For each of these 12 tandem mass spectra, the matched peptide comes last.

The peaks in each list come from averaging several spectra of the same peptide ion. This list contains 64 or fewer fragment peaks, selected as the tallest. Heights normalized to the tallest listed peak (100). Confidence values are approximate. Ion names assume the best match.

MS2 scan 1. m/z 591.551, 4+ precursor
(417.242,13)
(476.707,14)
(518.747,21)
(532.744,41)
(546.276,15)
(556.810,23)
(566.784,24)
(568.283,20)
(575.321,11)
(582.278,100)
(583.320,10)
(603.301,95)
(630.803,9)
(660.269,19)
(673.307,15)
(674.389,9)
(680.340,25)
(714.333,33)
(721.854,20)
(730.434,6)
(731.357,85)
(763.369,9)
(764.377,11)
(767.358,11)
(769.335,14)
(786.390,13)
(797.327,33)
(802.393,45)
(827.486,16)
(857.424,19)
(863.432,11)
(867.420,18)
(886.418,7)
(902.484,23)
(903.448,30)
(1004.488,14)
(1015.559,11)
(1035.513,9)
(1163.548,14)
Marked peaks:
582.28 b10 2+
603.30 y5
731.36 y6
802.39 y7
532.74 b9 2+
797.33 b6
714.33 y6-NH3
680.34 b12 2+
721.85 b13-H2O 2+
660.27 b5
546.28 y4
769.34 a6
1004.49 y9
1163.55 b10
417.24 y3
630.80 b11 2+
886.42 y8-NH3
Sequences that fit:
* HYLMDHPGLVPVTTAQGEELR (99%)
Calculated monoisotopic mass: 2362.1740 Da | Bond coverage: 11 of 20

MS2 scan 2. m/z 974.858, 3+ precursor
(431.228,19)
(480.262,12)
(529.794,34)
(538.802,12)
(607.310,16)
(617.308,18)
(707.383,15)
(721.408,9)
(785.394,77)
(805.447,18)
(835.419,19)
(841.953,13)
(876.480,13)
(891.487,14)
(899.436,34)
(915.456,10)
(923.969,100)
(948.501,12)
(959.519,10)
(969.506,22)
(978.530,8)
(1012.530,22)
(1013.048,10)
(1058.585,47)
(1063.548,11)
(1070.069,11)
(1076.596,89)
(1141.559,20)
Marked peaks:
923.97 y16 2+
1076.60 b11
785.39 y6
1058.59 b11-H2O
899.44 y7
529.79 b11-H2O 2+
1141.56 y9
431.23 y3
805.45 b8
617.31 y4
607.31 int PPAVNQ
891.49 b18 2+
876.48 b9
841.95 b17 2+
538.80 b11 2+
480.26 b10-H2O 2+
915.46 y16-NH3 2+
959.52 b10-H2O
Sequences that fit:
* HLDGVLAVATVPPAVNQVELNPAWQQR (90%)
Calculated monoisotopic mass: 2921.5512 Da | Bond coverage: 9 of 26

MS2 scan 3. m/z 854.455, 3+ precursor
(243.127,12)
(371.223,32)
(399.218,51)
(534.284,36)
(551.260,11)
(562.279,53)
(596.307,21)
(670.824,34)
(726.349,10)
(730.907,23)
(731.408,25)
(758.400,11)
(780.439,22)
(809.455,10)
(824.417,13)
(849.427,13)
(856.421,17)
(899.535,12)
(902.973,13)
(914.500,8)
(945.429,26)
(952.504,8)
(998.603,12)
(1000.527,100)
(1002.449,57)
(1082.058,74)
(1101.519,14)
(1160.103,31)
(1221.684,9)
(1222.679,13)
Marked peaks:
1000.53 y20 2+
1082.06 y21 2+
1002.45 y10
562.28 b5
399.22 b4
534.28 a5
670.82 y14 2+
371.22 a4
1160.10 y23 2+
945.43 y9
731.41 b14 2+ isotope
730.91 b14 2+
780.44 b15 2+
596.31 y6
1101.52 y11
1222.68 b11 isotope
824.42 y17 2+
243.13 b2
551.26 y11 2+
758.40 b7
1221.68 b11
914.50 b8
Sequences that fit:
* IEGVYPVRPPLPAAVGGYEGVGQVH (90%)
Calculated monoisotopic mass: 2560.3438 Da | Bond coverage: 10 of 24

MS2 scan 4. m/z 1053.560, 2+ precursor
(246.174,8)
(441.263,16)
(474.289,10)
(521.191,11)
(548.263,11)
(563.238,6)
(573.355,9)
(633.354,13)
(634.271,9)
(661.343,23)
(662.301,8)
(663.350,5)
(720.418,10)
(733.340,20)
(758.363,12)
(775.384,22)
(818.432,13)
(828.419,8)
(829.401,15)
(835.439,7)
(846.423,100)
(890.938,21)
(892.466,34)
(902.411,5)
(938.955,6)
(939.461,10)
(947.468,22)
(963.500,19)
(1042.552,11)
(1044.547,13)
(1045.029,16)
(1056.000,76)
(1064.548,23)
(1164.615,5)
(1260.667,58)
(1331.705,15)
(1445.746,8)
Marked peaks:
846.42 b8
1260.67 y12
892.47 y8
1064.55 y10
661.34 b6
775.38 b7
947.47 y18 2+
890.94 y17 2+
963.50 y9
1045.03 precursor-NH3 2+
441.26 b4
1331.71 y13
829.40 b8-NH3
1044.55 precursor-H2O 2+
818.43 y7-NH3
633.35 a6
758.36 b7-NH3
1042.55 b10
720.42 y6
474.29 y4
939.46 y18-NH3 2+ isotope
573.36 y5
828.42 b8-H2O
246.17 y2
1445.75 y14
835.44 y7
938.96 y18-NH3 2+
Sequences that fit:
* IVLDGYNAPVTAGN[Deamidated]FVDLVK (99%)
Calculated monoisotopic mass: 2105.1045 Da | Bond coverage: 14 of 19

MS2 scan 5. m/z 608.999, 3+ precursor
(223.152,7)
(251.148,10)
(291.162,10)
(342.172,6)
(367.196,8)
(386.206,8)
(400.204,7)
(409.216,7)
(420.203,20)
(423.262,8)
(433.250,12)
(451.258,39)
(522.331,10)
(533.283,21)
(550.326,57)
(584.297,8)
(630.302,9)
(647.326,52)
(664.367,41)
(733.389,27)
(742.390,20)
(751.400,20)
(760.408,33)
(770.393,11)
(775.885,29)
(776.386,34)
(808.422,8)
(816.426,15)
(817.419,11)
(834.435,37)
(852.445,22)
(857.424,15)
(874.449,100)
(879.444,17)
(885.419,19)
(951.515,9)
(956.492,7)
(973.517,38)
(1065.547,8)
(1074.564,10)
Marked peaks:
874.45 y8
550.33 b5
647.33 y6
664.37 b6
451.26 b4
973.52 y9
834.44 b8-H2O
760.41 y7
733.39 b7-H2O
852.45 b8
533.28 y5
742.39 y7-H2O
751.40 b7
420.20 y4
857.42 y8-NH3
433.25 b4-H2O
251.15 b2
522.33 a5
291.16 y3
1074.56 y10
951.52 b9
630.30 y6-NH3
367.20 b7-H2O 2+
1065.55 b10
423.26 a4
223.15 a2
956.49 y9-NH3
342.17 int NLN
Sequences that fit:
* HISLVNSTVNLNIEGSK (99%)
Calculated monoisotopic mass: 1823.9741 Da | Bond coverage: 12 of 16

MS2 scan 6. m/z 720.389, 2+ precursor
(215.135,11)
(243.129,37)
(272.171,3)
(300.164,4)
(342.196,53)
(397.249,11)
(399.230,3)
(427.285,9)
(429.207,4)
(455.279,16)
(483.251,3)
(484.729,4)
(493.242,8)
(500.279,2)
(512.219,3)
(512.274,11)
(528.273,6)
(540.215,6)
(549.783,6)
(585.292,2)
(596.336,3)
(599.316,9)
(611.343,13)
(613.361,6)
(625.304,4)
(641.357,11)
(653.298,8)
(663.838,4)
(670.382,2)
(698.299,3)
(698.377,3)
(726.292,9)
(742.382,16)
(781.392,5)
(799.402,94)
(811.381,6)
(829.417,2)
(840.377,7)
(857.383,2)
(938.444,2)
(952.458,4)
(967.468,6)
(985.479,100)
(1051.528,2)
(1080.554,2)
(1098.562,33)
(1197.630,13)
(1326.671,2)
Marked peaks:
985.48 y8
799.40 y7
342.20 b3
243.13 b2
1098.56 y9
455.28 b4
742.38 y6
1197.63 y10
611.34 y5
512.27 y4
397.25 y3
641.36 b5
215.14 a2
599.32 y10 2+
427.29 a4
493.24 y8 2+
528.27 int EVIW
613.36 a5
967.47 y8-H2O
549.78 y9 2+
781.39 y7-H2O
300.16 int IW
663.84 y11 2+
484.73 y8-NH3 2+
698.38 b6
272.17 int IW-CO
399.23 int VIW
1080.55 y9-H2O
829.42 b7
670.38 a6
1326.67 y11
Sequences that fit:
* LEVIWGMVDHLK (99%)
Calculated monoisotopic mass: 1438.7643 Da | Bond coverage: 9 of 11

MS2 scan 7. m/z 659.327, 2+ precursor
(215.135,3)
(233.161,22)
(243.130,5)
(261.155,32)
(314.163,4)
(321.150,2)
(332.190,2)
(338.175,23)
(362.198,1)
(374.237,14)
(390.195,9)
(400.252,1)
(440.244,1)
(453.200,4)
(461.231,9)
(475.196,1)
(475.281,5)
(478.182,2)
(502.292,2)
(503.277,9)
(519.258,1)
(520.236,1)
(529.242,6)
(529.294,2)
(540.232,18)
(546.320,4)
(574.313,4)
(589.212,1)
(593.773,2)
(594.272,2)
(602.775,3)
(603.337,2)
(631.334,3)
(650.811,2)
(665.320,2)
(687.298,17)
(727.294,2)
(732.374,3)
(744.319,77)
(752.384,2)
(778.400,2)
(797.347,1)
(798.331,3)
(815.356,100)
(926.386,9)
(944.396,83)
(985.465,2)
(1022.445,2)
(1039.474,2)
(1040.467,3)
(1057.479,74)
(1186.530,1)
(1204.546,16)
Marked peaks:
815.36 y7
944.40 y8
744.32 y6
1057.48 y9
261.16 b2
338.18 y2
233.16 a2
540.23 y4
687.30 y5
1204.55 y10
374.24 b3
390.20 int FLE
503.28 b4
461.23 int FLEA
926.39 y8-H2O
529.24 y9 2+
243.13 int LE
475.28 a4
314.16 int LEA
574.31 b5
546.32 a5
453.20 y3
215.14 int LE-CO
798.33 y7-NH3
1040.47 y9-H2O isotope
631.33 b6
602.78 y10 2+
1039.47 y9-H2O
778.40 b7
321.15 y2-NH3
603.34 a6
594.27 y10-H2O 2+ isotope
727.29 y6-NH3
593.77 y10-H2O 2+
797.35 y7-H2O
520.24 y9-H2O 2+
1186.53 y10-H2O
Sequences that fit:
* IFLEAGFSDYR (99%)
Calculated monoisotopic mass: 1316.6401 Da | Bond coverage: 9 of 10

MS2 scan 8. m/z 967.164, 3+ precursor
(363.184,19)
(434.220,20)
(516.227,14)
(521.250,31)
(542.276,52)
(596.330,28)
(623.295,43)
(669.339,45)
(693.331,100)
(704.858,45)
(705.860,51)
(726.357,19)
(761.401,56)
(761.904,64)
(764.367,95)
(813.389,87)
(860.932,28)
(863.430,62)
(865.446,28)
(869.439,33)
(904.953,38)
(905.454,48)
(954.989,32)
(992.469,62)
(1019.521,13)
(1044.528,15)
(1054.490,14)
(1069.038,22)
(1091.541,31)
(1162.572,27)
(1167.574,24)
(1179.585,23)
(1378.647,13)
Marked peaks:
693.33 y7
764.37 y8
813.39 b8
992.47 y10
863.43 y9
542.28 b5
521.25 y5
1091.54 y11
1162.57 y12
1167.57 b12
1179.59 y25 2+
434.22 y4
726.36 b7
363.18 y3
1054.49 b11
1378.65 y14
Sequences that fit:
* ILEADPSSPGSLGIAISEAVEVAATSADTK (99%)
Calculated monoisotopic mass: 2898.4710 Da | Bond coverage: 15 of 29

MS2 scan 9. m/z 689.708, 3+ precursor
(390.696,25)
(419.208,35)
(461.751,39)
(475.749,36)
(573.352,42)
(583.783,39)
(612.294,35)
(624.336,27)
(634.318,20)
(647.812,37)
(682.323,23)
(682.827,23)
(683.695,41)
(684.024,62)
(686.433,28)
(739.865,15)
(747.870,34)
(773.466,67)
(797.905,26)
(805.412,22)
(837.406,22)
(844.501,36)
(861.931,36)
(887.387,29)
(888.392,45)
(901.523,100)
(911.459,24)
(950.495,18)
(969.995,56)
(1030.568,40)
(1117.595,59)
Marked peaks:
901.52 y9
773.47 y7
684.02 precursor-NH3 3+
1117.60 y11
970.00 y19 2+
573.35 y5
683.70 precursor-H2O 3+
1030.57 y10
583.78 b11 2+
647.81 b13 2+
475.75 b9 2+
861.93 b17 2+
844.50 y8
612.29 b12 2+
419.21 b8 2+
747.87 b15 2+
686.43 y6
390.70 b7 2+
911.46 b18 2+
682.83 b14-H2O 2+ isotope
682.32 b14-H2O 2+
805.41 y16 2+
837.41 b8
634.32 b6-H2O
950.50 b9
Sequences that fit:
* KSELGHQGLSEGASLVEVVK (99%)
Calculated monoisotopic mass: 2066.1008 Da | Bond coverage: 13 of 19

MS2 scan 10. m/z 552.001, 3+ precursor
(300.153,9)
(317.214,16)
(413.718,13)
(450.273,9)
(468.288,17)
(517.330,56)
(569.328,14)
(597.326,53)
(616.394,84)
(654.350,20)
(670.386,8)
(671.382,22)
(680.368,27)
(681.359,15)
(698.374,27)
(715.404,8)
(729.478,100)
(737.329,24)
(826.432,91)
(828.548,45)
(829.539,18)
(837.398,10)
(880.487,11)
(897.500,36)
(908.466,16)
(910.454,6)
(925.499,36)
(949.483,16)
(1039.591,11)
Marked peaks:
729.48 y7
826.43 b7
616.39 y6
517.33 y5
597.33 b5
828.55 y8
897.50 a8
925.50 b8
680.37 b6-H2O
698.37 b6
829.54 y8 isotope
468.29 b4
908.47 b8-NH3
317.21 y3
569.33 b10 2+
413.72 b7 2+
450.27 b4-H2O
670.39 a6
Sequences that fit:
* IRPTETQVLVSILGK (99%)
Calculated monoisotopic mass: 1652.9825 Da | Bond coverage: 8 of 14

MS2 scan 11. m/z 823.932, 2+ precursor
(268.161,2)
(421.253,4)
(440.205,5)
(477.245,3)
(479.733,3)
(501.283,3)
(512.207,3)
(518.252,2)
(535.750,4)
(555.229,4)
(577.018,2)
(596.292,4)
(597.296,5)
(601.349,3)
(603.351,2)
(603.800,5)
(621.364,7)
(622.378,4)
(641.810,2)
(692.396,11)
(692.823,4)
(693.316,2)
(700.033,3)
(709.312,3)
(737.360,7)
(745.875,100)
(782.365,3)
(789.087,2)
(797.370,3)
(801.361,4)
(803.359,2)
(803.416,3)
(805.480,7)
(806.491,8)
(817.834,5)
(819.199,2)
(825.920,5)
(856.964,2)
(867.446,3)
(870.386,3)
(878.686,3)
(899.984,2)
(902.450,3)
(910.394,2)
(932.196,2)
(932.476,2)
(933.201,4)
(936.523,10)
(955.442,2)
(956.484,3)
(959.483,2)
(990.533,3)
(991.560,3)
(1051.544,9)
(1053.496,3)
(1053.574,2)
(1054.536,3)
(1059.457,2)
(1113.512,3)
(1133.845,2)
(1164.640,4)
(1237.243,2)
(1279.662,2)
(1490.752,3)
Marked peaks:
745.88 y13 2+
692.40 y6
936.52 y8
1051.54 y9
621.36 y5
805.48 y7
737.36 y13-NH3 2+
440.21 int PNDI
596.29 b6
1164.64 y10
555.23 int PNDID
622.38 y5 isotope
421.25 y3
1490.75 y13
693.32 b7-H2O
603.35 y5-H2O
955.44 b9
1279.66 y11
Sequences that fit:
* GVPNDIDMIALSFVR (99%)
Calculated monoisotopic mass: 1645.8498 Da | Bond coverage: 9 of 14

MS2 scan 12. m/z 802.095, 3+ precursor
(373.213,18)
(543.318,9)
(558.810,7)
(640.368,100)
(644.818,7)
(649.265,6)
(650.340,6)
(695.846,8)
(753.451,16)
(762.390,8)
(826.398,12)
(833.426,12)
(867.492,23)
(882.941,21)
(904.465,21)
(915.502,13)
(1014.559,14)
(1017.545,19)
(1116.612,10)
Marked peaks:
640.37 y6
867.49 y8
882.94 b15 2+
904.47 b8
1017.55 b9
373.21 y3
753.45 y7
1014.56 y9
826.40 b14 2+
833.43 b7
1116.61 b10
543.32 y5
695.85 b12 2+
762.39 b6
644.82 y11 2+
558.81 b10 2+
Sequences that fit:
* KELDLYAALVNC[Carbamidomethyl]FNLPGLPTR (99%)
Calculated monoisotopic mass: 2403.2621 Da | Bond coverage: 11 of 20

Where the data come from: Derived from Zea mays. Fragmentation method: CID.